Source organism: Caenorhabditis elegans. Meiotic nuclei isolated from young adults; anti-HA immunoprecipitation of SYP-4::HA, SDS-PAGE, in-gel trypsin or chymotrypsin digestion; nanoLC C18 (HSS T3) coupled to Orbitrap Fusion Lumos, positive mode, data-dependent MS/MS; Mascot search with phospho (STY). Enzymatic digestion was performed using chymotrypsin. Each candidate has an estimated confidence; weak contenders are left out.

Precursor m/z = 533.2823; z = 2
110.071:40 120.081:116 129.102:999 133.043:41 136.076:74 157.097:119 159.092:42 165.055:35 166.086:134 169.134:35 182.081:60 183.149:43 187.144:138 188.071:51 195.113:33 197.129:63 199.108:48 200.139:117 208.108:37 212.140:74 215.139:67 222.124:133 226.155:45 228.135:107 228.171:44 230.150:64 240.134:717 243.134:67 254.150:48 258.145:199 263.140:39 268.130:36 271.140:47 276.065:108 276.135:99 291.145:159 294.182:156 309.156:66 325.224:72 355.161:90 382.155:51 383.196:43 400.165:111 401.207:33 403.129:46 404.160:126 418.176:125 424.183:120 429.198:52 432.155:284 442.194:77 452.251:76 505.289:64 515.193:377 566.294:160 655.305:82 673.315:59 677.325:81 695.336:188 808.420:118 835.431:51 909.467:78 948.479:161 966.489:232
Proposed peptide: VGTLENGTKF
Certainty: 99%
Modified residues: none; Elemental formula: C47H76N12O16; Mass error: -0.2 ppm; Matched intensity: 53%; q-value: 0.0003; From protein: peptidylprolyl isomerase (fkb-6, O45418); Location: 41-50; Species: Caenorhabditis elegans; Precursor neutral mass: 1064.550 Da
Matched peaks: 129.10 = a2, 240.13 = b3-H2O, 966.49 = y9, 258.15 = b3, 695.34 = y6, 948.48 = y9-H2O, 566.29 = y5, 294.18 = y2, 187.14 = int. TL-CO, 166.09 = y1, 157.10 = b2, 808.42 = y7, 120.08 = Imm-F, 677.33 = y6-H2O, 909.47 = y8, 452.25 = y4, 243.13 = int. LE, 215.14 = int. TL, 230.15 = a3, 197.13 = int. TL-H2O